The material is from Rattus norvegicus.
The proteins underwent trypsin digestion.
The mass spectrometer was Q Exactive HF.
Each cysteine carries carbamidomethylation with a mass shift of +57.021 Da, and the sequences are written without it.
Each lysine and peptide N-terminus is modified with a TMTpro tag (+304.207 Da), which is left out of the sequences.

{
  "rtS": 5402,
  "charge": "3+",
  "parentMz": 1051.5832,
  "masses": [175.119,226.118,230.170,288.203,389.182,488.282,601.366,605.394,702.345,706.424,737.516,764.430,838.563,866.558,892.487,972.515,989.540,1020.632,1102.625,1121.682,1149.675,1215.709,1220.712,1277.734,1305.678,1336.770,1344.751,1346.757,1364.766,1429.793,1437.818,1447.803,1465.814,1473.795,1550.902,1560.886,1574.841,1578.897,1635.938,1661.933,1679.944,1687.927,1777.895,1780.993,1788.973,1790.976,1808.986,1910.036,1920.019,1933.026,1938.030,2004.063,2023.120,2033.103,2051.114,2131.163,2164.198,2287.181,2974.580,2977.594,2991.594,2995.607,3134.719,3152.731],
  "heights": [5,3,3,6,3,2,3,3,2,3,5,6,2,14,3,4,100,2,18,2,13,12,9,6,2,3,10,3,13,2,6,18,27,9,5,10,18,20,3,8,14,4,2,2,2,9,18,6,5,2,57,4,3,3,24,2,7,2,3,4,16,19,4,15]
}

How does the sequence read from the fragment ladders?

The precursor ion at m/z 1051.5832 carries charge 3+, so its neutral mass is 3151.728 Da.

y series read C-terminus first; origin at water plus a proton (19.018):
y1 175.119: +156.101 = R
y2 288.203: +113.084 = L/I
y4 488.282: +200.079 = a gap that may be A + E (this step gives no order)
y5 601.366: +113.084 = L/I
y6 764.430: +163.064 = Y
y7 892.487: +128.057 = Q
y8 989.540: +97.053 = P
y9 1102.625: +113.085 = L/I
y10 1215.709: +113.084 = L/I
y11 1344.751: +129.042 = E
y12 1473.795: +129.044 = E
y13 1574.841: +101.046 = T
y14 1687.927: +113.086 = L/I
y15 1788.973: +101.046 = T
y17 1933.026: +144.053 = a gap that may be G + S (this step gives no order)
y18 2004.063: +71.037 = A
y? 2287.181: +283.118 = a gap that may be P + W (this step gives no order)
Gap between the last y ion and the whole peptide (MH+): 865.55 = a gap that may be E + K(+304.21), after taking off the terminal +304.21 (this step gives no order)

Here is the b series, read from the N-terminus and starting from a proton (1.007):
b1 737.516: +736.509 = K(+304.21) with the terminal +304.21
b2 866.558: +129.042 = E
b4 1020.632: +154.074 = a gap that may be G + P (this step gives no order)
b5 1149.675: +129.043 = E
b6 1220.712: +71.037 = A
b7 1277.734: +57.022 = G
b8 1364.766: +87.032 = S
b9 1465.814: +101.048 = T
b10 1578.897: +113.083 = L/I
b11 1679.944: +101.047 = T
b12 1808.986: +129.042 = E
b13 1938.030: +129.044 = E
b14 2051.114: +113.084 = L/I
b15 2164.198: +113.084 = L/I

Putting the steps together: KE[gap 154.074]EAGSTLTEELLPQYL[gap 200.079]LR. This is not a full sequence. Any L could be I.

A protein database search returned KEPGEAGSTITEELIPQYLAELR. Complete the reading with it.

- PG: calculated 154.074, observed 154.074
- AE: calculated 200.080, observed 200.079
The peptide's calculated mass is 3151.726 Da.

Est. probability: 99%
Annotation: 989.540 [y_8], 1938.030 [b_13], 1465.814 [b_9], 2051.114 [b_14], 1578.897 [b_10], 1574.841 [y_13], 1447.803 [b_9-H2O], 1102.625 [y_9], 1808.986 [b_12], 3152.731 [precursor], 1679.944 [b_11], 866.558 [b_2], 1364.766 [b_8], 1149.675 [b_5], 1215.709 [y_10], 1560.886 [b_10-H2O], 1344.751 [y_11], 1473.795 [y_12], 1790.976 [b_12-H2O], 1220.712 [b_6], 1661.933 [b_11-H2O], 2164.198 [b_15], 1277.734 [b_7], 1910.036 [a_13], 288.203 [y_2], 764.430 [y_6], 1437.818 [a_9], 1550.902 [a_10], 737.516 [b_1], 175.119 [y_1], 1920.019 [b_13-H2O], 972.515 [y_8-NH3], 1687.927 [y_14], 2004.063 [y_18], 892.487 [y_7], 2023.120 [a_14], 601.366 [y_5], 1336.770 [a_8], 226.118 [PQ internal], 1346.757 [b_8-H2O], 389.182 [PQY internal], 2033.103 [b_14-H2O], 488.282 [y_4], 1788.973 [y_15], 1933.026 [y_17], 1780.993 [a_12], 1020.632 [b_4], 1121.682 [a_5], 2287.181 [y_21], 838.563 [a_2], 702.345 [PQYLAE internal]